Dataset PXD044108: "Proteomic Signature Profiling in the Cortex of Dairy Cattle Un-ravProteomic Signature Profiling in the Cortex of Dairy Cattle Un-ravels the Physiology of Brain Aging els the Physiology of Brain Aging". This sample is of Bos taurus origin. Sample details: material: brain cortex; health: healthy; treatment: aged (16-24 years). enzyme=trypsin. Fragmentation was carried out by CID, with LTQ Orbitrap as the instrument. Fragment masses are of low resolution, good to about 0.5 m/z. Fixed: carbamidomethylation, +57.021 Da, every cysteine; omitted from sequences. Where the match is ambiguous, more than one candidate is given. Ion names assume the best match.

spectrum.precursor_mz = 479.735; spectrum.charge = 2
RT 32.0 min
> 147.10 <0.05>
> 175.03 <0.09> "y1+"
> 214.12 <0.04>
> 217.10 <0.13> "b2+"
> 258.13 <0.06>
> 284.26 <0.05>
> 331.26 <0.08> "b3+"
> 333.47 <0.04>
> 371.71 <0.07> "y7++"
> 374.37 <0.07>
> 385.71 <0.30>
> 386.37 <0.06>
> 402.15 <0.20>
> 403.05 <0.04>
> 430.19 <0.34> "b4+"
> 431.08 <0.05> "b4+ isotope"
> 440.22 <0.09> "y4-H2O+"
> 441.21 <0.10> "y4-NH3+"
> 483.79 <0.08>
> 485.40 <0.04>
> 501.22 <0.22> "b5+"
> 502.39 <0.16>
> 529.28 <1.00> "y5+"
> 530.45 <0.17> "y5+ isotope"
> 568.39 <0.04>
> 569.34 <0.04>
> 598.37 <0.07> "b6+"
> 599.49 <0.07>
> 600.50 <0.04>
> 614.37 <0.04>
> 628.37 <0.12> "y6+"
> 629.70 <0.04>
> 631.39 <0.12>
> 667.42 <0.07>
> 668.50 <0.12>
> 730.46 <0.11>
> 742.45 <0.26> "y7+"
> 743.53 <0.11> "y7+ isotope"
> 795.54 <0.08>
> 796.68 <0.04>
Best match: SENVAPADR
Conf.: firm, 99%
Close rivals: none in contention
Molecular formula: C38H63N13O16
Monoisotopic mass: 957.4516 Da
Bonds covered: 6 of 8
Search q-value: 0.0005
Precursor neutral mass: 957.455 Da
Order not shown by the fragments: S1-E2, A7-D8